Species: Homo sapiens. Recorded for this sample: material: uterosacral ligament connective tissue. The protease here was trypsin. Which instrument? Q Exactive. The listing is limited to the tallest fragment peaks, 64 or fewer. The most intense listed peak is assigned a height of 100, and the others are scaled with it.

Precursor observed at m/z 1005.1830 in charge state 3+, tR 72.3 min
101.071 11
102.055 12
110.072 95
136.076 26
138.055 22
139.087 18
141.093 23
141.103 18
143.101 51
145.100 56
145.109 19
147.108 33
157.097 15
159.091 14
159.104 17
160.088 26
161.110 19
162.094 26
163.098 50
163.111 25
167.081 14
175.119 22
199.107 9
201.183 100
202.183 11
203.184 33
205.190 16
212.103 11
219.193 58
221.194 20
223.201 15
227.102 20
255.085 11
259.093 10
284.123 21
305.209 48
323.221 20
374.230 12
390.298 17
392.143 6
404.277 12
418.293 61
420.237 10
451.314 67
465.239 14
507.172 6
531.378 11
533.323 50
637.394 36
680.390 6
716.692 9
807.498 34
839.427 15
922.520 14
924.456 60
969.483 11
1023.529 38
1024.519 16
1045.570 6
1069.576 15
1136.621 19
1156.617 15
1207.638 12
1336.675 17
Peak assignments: 451.314 -> y1 +K(itraq8), 637.394 -> y2 +W, 807.498 -> y4 +GI, 922.520 -> y5 +D, 1069.576 -> y6 +F, 1156.617 -> y7 +S, 839.427 -> y12²⁺, 418.293 -> b1 +(itraq8)-I, 533.323 -> b2 +D, 680.390 -> b3 +F, 924.456 -> b5 +ED, 1023.529 -> b6 +V, 1136.621 -> b7 +I, 1207.638 -> b8 +A, 1336.675 -> b9 +E, 390.298 -> a1, 284.123 -> PEG internal, 392.143 -> DFE internal, 507.172 -> DFED internal, 102.055 -> imm(E), 110.072 -> imm(H), 159.091 -> imm(W), 305.209 -> intact tag
Proposed sequence: (itraq8)-IDFEDVIAEPEGTHSFDGIWK(itraq8), 0.99
Chemical formula: C124[13C]14H205N31[15N]2O42
Calculated mass: 3012.5330 Da
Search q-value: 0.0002
Source protein: Caveolin-1 (CAV1, Q03135)
Protein's organism: Homo sapiens